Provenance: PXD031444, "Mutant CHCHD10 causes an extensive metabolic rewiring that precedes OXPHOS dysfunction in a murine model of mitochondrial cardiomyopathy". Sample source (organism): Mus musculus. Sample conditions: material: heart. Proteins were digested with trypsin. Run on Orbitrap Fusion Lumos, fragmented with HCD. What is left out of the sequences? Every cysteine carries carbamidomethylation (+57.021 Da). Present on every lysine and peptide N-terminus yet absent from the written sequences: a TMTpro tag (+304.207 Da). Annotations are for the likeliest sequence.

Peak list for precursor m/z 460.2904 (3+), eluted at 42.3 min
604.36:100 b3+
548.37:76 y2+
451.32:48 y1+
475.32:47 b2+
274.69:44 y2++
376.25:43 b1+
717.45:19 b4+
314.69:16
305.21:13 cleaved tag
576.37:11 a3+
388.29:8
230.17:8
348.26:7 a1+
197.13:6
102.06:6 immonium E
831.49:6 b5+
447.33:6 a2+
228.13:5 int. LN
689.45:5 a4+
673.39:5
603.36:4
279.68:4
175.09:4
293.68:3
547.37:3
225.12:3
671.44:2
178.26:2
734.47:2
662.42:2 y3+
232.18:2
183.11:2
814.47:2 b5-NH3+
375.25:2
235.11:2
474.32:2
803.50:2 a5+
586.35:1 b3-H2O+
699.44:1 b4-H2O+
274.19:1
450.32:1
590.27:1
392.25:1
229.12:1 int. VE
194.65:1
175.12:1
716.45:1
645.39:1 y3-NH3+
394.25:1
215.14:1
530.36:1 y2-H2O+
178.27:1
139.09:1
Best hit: AVELNPK - near certain, 99%
Cleavages seen: 6 of 6
Measured neutral mass: 1377.849 Da
Stretches of unproven order: none